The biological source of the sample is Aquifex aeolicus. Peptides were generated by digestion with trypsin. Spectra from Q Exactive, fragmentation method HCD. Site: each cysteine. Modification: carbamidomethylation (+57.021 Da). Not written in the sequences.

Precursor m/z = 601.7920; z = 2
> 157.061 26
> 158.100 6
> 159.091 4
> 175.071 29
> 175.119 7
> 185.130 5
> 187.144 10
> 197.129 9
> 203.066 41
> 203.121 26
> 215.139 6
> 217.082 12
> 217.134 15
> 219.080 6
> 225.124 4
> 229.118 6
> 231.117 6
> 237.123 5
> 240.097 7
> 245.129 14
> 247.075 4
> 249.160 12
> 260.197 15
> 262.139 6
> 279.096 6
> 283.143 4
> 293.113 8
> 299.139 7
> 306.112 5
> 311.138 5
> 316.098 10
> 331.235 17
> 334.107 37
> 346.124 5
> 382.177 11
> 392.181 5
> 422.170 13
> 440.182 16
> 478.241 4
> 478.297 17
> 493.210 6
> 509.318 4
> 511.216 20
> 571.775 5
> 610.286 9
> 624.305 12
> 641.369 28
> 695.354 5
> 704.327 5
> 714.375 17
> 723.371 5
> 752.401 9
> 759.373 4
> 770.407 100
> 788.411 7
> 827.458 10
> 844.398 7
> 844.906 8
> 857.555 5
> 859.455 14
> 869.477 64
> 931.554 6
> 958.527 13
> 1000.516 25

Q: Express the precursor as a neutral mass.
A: Taking the proton mass 1.00728 off the m/z and then multiplying by 2 gives 1201.569 Da.

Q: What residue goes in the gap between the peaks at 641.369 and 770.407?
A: A gap of 129.038 fits glutamate (E), residue mass 129.043.

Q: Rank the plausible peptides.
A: SDMVEYFAIK
Reliability: 99%

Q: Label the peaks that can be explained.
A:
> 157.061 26 none
> 158.100 6 none
> 159.091 4 none
> 175.071 29 a2+
> 175.119 7 none
> 185.130 5 int AI
> 187.144 10 none
> 197.129 9 none
> 203.066 41 b2+
> 203.121 26 int MV-CO
> 215.139 6 none
> 217.082 12 none
> 217.134 15 none
> 219.080 6 int DM-CO
> 225.124 4 none
> 229.118 6 int VE
> 231.117 6 int MV
> 237.123 5 none
> 240.097 7 none
> 245.129 14 none
> 247.075 4 int DM
> 249.160 12 none
> 260.197 15 y2+
> 262.139 6 none
> 279.096 6 none
> 283.143 4 int YF-CO
> 293.113 8 int EY
> 299.139 7 none
> 306.112 5 a3+
> 311.138 5 int YF
> 316.098 10 b3-H2O+
> 331.235 17 y3+
> 334.107 37 b3+
> 346.124 5 none
> 382.177 11 int YFA
> 392.181 5 int VEY
> 422.170 13 int EYF-H2O
> 440.182 16 int EYF
> 478.241 4 none
> 478.297 17 y4+
> 493.210 6 none
> 509.318 4 none
> 511.216 20 int EYFA
> 571.775 5 none
> 610.286 9 none
> 624.305 12 none
> 641.369 28 y5+
> 695.354 5 none
> 704.327 5 none
> 714.375 17 none
> 723.371 5 none
> 752.401 9 y6-H2O+
> 759.373 4 none
> 770.407 100 y6+
> 788.411 7 none
> 827.458 10 none
> 844.398 7 none
> 844.906 8 none
> 857.555 5 none
> 859.455 14 none
> 869.477 64 y7+
> 931.554 6 none
> 958.527 13 none
> 1000.516 25 y8+

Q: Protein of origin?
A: 5-methyltetrahydropteroyltriglutamate--homocysteine methyltransferase (metE, O67606), residues 491 to 500.

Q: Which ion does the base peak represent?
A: m/z 770.407 represents y6+, namely the last 6 residues (EYFAIK), charge 1+.

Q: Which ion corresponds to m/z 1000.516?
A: That peak, m/z 1000.516, is y8+: the last 8 residues (MVEYFAIK), charge 1+.

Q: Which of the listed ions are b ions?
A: b2 and b3.